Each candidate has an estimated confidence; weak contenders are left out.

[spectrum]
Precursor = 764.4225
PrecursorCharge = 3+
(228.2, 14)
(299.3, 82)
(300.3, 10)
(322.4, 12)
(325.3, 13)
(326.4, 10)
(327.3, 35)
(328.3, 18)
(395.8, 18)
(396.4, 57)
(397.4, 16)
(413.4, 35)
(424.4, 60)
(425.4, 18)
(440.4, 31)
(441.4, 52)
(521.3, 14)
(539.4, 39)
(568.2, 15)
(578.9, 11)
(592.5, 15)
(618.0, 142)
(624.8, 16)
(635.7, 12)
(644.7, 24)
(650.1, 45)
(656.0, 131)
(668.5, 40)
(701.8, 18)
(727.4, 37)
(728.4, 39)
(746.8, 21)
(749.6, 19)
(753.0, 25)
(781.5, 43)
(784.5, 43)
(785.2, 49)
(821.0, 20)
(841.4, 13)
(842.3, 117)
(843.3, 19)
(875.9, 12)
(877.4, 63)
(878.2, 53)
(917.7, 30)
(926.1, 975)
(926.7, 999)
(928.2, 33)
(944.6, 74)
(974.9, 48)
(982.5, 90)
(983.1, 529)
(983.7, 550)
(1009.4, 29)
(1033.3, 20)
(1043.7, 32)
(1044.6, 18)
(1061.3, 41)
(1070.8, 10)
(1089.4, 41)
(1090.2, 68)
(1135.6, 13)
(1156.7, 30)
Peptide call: IGGVNPADINALLVYLEVQHR, 99%
Modified residues: none; Intensity explained: 48%; Stretches of unproven order: I1-G2, G3-V4, P6-A7, I9-L12, Q19-R21
Peak assignments:
y3	440.4
y4	539.4
y5	668.5
y6	781.5
y7	944.6
y8	1043.7
y9	1156.7
y13 2+	784.5
y14 2+	842.3
y16 2+	926.1
y16 3+	618.0
y17 2+	983.1
y17 3+	656.0
y19 2+	1061.3
b4	327.3
b5	441.4
a4	299.3
a5	413.4
y8 13C	1044.6

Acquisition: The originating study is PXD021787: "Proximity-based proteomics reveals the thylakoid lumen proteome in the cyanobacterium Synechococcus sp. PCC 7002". The study's record names Synechococcus sp. and Picosynechococcus sp. PCC 7002. Experimental condition: strain: PCC 7002; material: cells; medium: A+ medium, 37 °C, continuous light; treatment: biotin-phenol 2.5 mM 30 min then H2O2 10 mM 1 min (APEX2 labelling); extract: streptavidin enrichment of biotinylated proteins, on-bead trypsin digest. The proteins underwent trypsin digestion. Data were collected on Q Exactive HF-X. Expect fragment mass errors of up to 0.5 m/z.